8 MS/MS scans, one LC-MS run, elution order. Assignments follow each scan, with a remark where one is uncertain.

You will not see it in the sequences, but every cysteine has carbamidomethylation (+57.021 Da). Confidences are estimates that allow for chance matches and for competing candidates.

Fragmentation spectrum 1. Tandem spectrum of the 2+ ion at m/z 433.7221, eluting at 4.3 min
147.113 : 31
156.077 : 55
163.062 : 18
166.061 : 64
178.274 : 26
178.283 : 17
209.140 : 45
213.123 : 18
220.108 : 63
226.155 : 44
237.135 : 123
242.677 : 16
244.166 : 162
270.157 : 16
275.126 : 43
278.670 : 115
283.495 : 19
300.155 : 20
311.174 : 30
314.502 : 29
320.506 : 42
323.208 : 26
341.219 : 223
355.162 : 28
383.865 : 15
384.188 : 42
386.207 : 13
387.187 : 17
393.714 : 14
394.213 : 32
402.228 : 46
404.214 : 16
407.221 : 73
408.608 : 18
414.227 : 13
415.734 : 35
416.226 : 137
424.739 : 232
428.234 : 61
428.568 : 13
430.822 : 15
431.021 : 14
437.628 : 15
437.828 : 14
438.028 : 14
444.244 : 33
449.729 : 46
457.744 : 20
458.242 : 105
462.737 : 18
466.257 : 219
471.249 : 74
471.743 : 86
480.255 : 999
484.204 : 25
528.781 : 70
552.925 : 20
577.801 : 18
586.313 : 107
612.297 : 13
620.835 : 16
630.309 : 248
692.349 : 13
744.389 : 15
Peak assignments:
147.113 → y1
404.214 → y3
630.309 → y5
384.188 → y6++
237.135 → b2
386.207 → y3-H2O
387.187 → y3-NH3
612.297 → y5-H2O
209.140 → a2
Peptide matches:
1. VHPEQEK | 0.80

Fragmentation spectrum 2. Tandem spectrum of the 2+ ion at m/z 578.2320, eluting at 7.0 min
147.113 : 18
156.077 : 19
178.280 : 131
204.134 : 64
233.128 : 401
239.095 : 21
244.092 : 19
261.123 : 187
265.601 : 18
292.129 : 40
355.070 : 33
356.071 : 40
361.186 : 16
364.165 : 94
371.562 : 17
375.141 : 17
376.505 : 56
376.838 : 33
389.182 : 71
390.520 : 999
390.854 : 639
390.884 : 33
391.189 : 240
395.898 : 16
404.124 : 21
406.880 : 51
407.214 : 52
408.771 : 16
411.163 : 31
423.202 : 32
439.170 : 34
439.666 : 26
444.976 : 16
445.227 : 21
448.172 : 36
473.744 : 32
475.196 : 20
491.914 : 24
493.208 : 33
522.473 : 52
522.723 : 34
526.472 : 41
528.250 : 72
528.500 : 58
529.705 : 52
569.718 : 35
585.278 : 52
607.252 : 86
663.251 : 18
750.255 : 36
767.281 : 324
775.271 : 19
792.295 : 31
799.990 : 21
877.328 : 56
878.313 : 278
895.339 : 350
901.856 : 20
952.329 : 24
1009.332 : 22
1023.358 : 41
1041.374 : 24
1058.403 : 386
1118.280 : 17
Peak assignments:
147.113 → y1
204.134 → y2
364.165 → y3
493.208 → y4
607.252 → y5
767.281 → y6
895.339 → y7
448.172 → y7++
1058.403 → y8
529.705 → y8++
261.123 → b2
389.182 → b3
663.251 → b5
792.295 → b6
952.329 → b7
475.196 → y4-H2O
750.255 → y6-NH3
375.141 → y6-H2O++
877.328 → y7-H2O
878.313 → y7-NH3
439.170 → y7-H2O++
1041.374 → y8-NH3
775.271 → b6-NH3
233.128 → a2
361.186 → a3
569.718 → p-NH3++
244.092 → internal-NE
292.129 → internal-YQ
404.124 → internal-CNE
Peptide matches:
1. PYQCNECGK | 0.90

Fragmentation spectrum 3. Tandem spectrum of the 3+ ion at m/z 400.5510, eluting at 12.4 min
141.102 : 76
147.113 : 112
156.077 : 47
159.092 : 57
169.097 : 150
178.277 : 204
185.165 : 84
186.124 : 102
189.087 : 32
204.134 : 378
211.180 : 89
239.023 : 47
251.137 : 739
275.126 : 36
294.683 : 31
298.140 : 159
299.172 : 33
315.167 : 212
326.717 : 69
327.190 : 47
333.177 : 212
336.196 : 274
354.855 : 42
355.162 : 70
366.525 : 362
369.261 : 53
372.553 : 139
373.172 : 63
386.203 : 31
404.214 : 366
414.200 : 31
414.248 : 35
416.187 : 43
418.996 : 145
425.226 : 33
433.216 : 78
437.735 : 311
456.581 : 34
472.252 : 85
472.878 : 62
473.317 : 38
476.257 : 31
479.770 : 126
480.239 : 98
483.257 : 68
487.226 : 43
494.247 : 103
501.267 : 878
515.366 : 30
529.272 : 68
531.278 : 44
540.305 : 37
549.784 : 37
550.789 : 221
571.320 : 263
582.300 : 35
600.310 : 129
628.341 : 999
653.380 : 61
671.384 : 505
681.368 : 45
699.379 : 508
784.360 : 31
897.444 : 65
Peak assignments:
147.113 → y1
204.134 → y2
333.177 → y3
404.214 → y4
501.267 → y5
251.137 → y5++
315.167 → y7++
494.247 → y10++
550.789 → y11++
369.261 → b3
571.320 → b5
628.341 → b6
699.379 → b7
186.124 → y2-H2O
386.203 → y4-H2O
483.257 → y5-H2O
681.368 → b7-H2O
185.165 → a2
671.384 → a7
141.102 → internal-AP-CO
169.097 → internal-AP
298.140 → internal-PAE
355.162 → internal-PAEG
416.187 → internal-RSDG
472.252 → internal-IRSD
Peptide matches:
1. VIRSDGAPAEGK | 0.99

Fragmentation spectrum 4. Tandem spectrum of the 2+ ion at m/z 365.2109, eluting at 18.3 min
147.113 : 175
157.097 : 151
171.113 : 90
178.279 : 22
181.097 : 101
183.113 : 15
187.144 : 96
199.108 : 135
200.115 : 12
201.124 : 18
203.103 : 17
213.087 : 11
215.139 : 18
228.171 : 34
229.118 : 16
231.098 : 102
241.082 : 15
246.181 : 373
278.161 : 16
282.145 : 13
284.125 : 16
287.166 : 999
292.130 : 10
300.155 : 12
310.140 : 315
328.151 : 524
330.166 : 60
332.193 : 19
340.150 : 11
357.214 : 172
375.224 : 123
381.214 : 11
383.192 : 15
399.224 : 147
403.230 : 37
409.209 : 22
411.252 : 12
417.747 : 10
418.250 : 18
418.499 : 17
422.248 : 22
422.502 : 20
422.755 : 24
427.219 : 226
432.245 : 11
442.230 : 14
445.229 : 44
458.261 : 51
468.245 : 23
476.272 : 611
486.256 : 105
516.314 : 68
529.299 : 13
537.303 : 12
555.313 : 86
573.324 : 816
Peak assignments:
147.113 → y1
246.181 → y2
375.224 → y3
476.272 → y4
573.324 → y5
287.166 → y5++
157.097 → b2
228.171 → y2-H2O
357.214 → y3-H2O
458.261 → y4-H2O
555.313 → y5-H2O
278.161 → y5-H2O++
171.113 → internal-PT-CO
181.097 → internal-PT-H2O
199.108 → internal-PT
201.124 → internal-EV-CO
203.103 → internal-TE-CO
213.087 → internal-TE-H2O
229.118 → internal-EV
231.098 → internal-TE
310.140 → internal-PTE-H2O
328.151 → internal-PTE
330.166 → internal-TEV
427.219 → internal-VPTE
Peptide matches:
1. GVPTEVK | 0.95

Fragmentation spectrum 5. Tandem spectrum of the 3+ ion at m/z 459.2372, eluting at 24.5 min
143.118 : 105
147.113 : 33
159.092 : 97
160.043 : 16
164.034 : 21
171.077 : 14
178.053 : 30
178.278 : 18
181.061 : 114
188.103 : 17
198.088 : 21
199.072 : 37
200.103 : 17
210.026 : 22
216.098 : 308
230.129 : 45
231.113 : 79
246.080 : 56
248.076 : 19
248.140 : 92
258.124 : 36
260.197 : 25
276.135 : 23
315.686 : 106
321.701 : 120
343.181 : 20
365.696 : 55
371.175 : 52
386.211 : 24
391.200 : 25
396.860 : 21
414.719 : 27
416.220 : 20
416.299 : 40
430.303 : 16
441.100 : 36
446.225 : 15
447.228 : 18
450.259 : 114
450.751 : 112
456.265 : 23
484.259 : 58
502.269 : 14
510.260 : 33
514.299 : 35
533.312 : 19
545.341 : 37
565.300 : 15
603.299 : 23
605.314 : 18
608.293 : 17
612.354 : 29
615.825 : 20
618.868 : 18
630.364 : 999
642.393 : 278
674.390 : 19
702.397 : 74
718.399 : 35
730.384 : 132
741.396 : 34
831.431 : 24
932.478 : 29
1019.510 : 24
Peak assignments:
147.113 → y1
730.384 → y6
365.696 → y6++
831.431 → y7
416.220 → y7++
932.478 → y8
1019.510 → y9
510.260 → y9++
603.299 → y10++
143.118 → a2
159.092 → imm. W
Peptide matches:
1. GIWSTTPSNERK | 0.90

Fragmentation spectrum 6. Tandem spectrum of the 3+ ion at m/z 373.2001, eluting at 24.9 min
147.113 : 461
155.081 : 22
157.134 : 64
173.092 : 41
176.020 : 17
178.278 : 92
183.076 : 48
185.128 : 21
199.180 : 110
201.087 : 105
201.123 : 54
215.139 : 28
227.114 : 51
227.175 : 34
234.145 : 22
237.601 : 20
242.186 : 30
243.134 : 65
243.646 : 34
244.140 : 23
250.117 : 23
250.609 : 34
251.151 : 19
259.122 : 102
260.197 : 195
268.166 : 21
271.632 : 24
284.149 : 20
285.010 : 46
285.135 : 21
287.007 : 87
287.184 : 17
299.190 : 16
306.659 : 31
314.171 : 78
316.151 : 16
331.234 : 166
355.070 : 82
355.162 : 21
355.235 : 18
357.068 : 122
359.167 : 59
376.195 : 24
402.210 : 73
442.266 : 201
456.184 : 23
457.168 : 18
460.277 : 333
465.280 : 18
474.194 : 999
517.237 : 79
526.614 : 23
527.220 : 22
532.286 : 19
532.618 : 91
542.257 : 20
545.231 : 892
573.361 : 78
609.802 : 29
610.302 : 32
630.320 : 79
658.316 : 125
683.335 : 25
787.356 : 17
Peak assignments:
147.113 → y1
260.197 → y2
331.234 → y3
460.277 → y4
573.361 → y5
287.184 → y5++
244.140 → b2
359.167 → b3
474.194 → b4
237.601 → b4++
545.231 → b5
658.316 → b6
787.356 → b7
242.186 → y2-H2O
442.266 → y4-H2O
227.114 → b2-NH3
456.184 → b4-H2O
457.168 → b4-NH3
527.220 → b5-H2O
517.237 → a5
630.320 → a6
157.134 → internal-AL-CO
173.092 → internal-EA-CO
183.076 → internal-EA-H2O
185.128 → internal-AL
201.087 → internal-EA
215.139 → internal-LE-CO
243.134 → internal-LE
314.171 → internal-ALE
Peptide matches:
1. SRDDALEAIK | 0.99

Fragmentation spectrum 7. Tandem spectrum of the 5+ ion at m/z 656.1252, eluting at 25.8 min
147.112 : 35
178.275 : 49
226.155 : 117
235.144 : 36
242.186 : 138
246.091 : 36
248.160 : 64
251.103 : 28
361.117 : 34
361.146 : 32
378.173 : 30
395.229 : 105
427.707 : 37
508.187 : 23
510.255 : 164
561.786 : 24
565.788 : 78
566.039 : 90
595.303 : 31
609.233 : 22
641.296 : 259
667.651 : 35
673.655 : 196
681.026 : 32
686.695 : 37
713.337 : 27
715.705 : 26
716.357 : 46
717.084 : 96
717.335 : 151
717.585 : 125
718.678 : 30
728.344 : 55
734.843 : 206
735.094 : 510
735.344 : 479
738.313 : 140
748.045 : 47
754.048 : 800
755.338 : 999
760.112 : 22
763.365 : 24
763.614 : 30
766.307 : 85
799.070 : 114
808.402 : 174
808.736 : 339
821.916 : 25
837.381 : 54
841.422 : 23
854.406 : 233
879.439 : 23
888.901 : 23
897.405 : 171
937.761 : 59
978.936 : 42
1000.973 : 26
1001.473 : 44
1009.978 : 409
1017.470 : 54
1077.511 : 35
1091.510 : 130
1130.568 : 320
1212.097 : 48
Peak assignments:
147.112 → y1
248.160 → y2
395.229 → y3
510.255 → y4
641.296 → y5
755.338 → y6
378.173 → y6++
854.406 → y7
427.707 → y7++
1017.470 → y8
242.186 → b2
686.695 → b18+++
715.705 → b19+++
1130.568 → b20++
754.048 → b20+++
1212.097 → b21++
808.402 → b21+++
841.422 → b22+++
879.439 → b23+++
738.313 → y6-NH3
837.381 → y7-NH3
226.155 → internal-KP
246.091 → internal-NM
361.117 → internal-NMD
508.187 → internal-NMDF
808.736 → b21+++ isotope
Peptide matches:
1. IKPKPQKPTHEQREADSSSDYVNMDFTK | 0.90

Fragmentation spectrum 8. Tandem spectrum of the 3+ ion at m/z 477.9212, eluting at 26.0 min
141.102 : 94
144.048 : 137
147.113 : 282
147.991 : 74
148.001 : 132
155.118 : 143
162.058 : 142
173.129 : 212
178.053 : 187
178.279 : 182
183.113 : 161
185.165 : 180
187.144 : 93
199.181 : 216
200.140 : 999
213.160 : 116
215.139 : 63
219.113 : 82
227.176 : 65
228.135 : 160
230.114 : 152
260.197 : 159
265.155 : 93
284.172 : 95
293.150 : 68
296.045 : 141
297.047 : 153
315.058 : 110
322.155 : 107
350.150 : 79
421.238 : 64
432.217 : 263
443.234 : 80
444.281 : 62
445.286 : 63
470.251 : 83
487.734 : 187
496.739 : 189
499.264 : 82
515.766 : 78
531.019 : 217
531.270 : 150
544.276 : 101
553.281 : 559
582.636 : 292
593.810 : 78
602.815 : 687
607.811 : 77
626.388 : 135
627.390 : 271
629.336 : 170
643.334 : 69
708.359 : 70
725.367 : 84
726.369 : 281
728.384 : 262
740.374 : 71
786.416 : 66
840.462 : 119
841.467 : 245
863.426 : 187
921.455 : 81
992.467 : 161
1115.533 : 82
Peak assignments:
147.113 → y1
284.172 → y2
470.251 → y3
726.369 → y5
863.426 → y6
432.217 → y6++
992.467 → y7
496.739 → y7++
553.281 → y8++
602.815 → y9++
228.135 → b2
487.734 → y7-H2O++
544.276 → y8-H2O++
593.810 → y9-H2O++
200.140 → a2
185.165 → internal-IV-CO
213.160 → internal-IV
Peptide matches:
1. NIVLEHQQWHK | 0.99

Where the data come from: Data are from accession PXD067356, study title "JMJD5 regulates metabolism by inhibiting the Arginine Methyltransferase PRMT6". Species listed for the study: Homo sapiens and Mus musculus. Sample details: genotype: JMJD5 wild type. The enzyme used for digestion was trypsin. Spectra from Orbitrap Fusion Lumos, fragmentation method HCD.